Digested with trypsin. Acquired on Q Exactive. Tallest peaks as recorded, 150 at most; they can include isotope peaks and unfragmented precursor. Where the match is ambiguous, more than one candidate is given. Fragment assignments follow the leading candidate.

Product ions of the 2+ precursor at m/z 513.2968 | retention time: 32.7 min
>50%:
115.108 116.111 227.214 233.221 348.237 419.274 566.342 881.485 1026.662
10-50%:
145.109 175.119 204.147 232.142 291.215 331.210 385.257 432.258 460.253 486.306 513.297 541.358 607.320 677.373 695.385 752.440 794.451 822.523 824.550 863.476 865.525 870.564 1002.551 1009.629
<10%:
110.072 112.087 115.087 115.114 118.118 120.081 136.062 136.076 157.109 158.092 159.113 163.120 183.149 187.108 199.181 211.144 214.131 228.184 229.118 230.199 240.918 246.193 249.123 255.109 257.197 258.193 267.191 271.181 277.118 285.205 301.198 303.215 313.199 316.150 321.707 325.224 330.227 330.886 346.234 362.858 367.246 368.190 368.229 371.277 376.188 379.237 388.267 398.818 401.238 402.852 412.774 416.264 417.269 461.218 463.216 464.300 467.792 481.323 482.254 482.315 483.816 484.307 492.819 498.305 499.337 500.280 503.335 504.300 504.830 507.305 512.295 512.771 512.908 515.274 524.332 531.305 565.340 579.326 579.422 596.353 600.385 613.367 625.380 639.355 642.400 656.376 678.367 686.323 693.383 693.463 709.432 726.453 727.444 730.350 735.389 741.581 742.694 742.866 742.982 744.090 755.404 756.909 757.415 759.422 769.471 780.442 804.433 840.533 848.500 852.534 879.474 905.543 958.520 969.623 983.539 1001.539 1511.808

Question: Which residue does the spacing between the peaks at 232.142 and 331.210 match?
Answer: For a gap of 99.068, the match is valine (V), with residue mass 99.068.

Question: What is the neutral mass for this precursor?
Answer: The neutral mass is 1024.579 Da, from (m/z − 1.00728) × 2.

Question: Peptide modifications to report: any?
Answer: Modified: yes (an iTRAQ 4-plex tag on the N-terminus and an iTRAQ 4-plex tag on K7).

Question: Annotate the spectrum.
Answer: 116.111 reporter, 115.108 reporter, 348.237 y2, 566.342 y4, 419.274 y3, 513.297 parent^2, 232.142 b1, 695.385 y5, 460.253 b3, 145.109 intact tag, 291.215 y1, 794.451 y6, 204.147 a1, 607.320 b4, 677.373 y5-H2O, 331.210 b2, 432.258 a3, 303.215 a2, 579.326 a4, 120.081 F immonium, 313.199 b2-H2O, 115.114 reporter, 330.227 y2-H2O, 376.188 int. VEF

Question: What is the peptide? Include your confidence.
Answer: (itraq4)-SVEFAGK(itraq4)
Certainty: almost certain

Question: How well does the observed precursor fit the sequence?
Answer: Since the calculated m/z is 513.2971, the error works out to -0.6 ppm.

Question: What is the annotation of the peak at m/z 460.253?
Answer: Peak at m/z 460.253, assigned b3: the first 3 residues (SVE), charge 1+.

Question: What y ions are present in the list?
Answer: y1, y2, y3, y4, y5 and y6.